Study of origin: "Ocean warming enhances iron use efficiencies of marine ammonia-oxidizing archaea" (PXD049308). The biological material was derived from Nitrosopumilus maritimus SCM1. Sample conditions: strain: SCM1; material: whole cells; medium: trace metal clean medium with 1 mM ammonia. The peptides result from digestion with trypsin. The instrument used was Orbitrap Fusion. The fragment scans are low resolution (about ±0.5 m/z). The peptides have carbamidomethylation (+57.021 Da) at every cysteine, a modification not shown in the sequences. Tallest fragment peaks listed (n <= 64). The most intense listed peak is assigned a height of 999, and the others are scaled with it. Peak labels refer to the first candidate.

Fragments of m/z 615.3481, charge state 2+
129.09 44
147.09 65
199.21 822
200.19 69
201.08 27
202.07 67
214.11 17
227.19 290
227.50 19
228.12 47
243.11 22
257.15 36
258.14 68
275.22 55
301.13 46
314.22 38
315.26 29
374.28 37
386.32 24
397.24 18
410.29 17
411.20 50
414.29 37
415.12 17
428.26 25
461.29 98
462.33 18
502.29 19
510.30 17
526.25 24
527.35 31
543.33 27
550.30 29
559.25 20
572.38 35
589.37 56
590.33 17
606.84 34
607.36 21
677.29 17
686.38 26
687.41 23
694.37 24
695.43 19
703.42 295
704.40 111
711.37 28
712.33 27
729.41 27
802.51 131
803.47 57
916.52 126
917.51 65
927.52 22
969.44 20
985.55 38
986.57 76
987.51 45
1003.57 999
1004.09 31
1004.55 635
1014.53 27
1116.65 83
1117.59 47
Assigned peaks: y1 at 147.09, y2 at 275.22, y3 at 374.28, y4 at 461.29, y5 at 589.37, y6 at 703.42, y7 at 802.51, y8 at 916.52, y9 at 1003.57, y10 at 1116.65, b2 at 227.19, b3 at 314.22, b4 at 428.26, b5 at 527.35, y2-H2O at 257.15, y2-NH3 at 258.14, y5-NH3 at 572.38, y6-NH3 at 686.38, y9-H2O at 985.55, y9-NH3 at 986.57, b4-H2O at 410.29, b4-NH3 at 411.20, b5-NH3 at 510.30, a2 at 199.21, a9 at 927.52, y4 13C at 462.33, y5 13C at 590.33, y6 13C at 704.40, y7 13C at 803.47, y8 13C at 917.51, y9-NH3 13C at 987.51, y10 13C at 1117.59
Putative peptide: IISNVNQSVQK
Confidence in the match: 0.99
Modifications: none; Error: +3.3 ppm; Intensity explained: 72%; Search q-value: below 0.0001; Protein: Adenylosuccinate lyase (Nmar_1455, A9A3T9)